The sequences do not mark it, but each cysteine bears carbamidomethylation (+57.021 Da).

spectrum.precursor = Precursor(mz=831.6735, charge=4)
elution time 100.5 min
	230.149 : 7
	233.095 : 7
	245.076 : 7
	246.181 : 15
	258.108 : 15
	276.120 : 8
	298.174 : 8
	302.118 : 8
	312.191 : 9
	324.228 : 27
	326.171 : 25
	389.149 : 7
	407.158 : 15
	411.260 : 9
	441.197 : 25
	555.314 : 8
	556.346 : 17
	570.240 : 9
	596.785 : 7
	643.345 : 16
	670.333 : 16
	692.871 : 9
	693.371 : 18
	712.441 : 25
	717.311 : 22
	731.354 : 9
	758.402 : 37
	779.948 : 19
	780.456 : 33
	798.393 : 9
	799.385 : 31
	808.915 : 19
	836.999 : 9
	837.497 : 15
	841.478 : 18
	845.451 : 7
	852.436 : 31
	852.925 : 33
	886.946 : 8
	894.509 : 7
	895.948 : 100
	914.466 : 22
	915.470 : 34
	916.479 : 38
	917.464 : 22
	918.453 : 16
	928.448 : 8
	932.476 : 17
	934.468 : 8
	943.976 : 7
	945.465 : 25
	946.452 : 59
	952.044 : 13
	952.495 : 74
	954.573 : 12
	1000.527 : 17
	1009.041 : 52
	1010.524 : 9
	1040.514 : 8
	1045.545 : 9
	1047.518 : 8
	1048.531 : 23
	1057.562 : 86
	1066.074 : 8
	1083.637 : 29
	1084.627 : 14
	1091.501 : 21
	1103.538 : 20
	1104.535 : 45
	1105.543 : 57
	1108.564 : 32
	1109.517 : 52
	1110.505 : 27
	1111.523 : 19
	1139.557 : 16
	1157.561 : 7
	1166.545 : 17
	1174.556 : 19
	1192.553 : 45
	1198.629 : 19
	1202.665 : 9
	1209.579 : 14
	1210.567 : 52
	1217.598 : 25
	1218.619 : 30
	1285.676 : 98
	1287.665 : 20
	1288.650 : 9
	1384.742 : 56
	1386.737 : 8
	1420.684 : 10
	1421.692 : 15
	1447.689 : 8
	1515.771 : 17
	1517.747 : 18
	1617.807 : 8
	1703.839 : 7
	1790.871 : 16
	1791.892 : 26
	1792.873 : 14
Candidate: KTPEVDQ(deam)FYTPLLSSTMVSDELERPNVVK
Estimated probability: 98%
Mods: deamidation on Q7 | Precursor mass error: +0.2 ppm | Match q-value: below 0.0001 | From protein: Levansucrase (ftf, P11701) | Protein positions: 477-505 | Organism: Streptococcus mutans | Measured neutral mass: 3322.665 Da
Annotation:
895.948,y16++
1285.676,y11
1057.562,y19++
952.495,y17++
946.452,b8
1384.742,y12
1109.517,b9
1210.567,b10
1009.041,y18++
1192.553,b10-H2O
758.402,y13++
1108.564,p+++
799.385,b7
852.436,y15++
1083.637,y9
324.228,int(PLL)
1791.892,b16-NH3
712.441,y6
441.197,int(PEVD)
326.171,int(PEV)
717.311,int(PEVDQ(deam)F)
1091.501,b9-H2O
1198.629,y10
808.915,y14++
841.478,y7
1515.771,y13
556.346,y5
1000.527,y18-NH3++
643.345,y11++
1790.871,y16
670.333,b6
918.453,a8
407.158,int(SSTM)
1421.692,b12 iso1
246.181,y2
258.108,int(SST-H2O)
954.573,y8
1420.684,b12
692.871,y12++
312.191,int(TPL)
411.260,int(PLLS)
570.240,int(PEVDQ(deam))
928.448,b8-H2O
276.120,int(SST)
555.314,b5
886.946,y16-H2O++
230.149,b2
596.785,b10-H2O++
233.095,int(TM)
1703.839,y15
943.976,y17-NH3++
245.076,int(DQ(deam))

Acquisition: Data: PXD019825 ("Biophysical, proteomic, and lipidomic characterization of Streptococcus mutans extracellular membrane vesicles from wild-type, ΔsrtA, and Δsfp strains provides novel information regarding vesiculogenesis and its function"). The biological source of the sample is Streptococcus mutans serotype C. Sample details: material: cytoplasmic membrane; medium: Terleckyj defined medium; genotype: srtA deletion. The peptides come from proteins digested with trypsin. The instrument used was Q Exactive HF.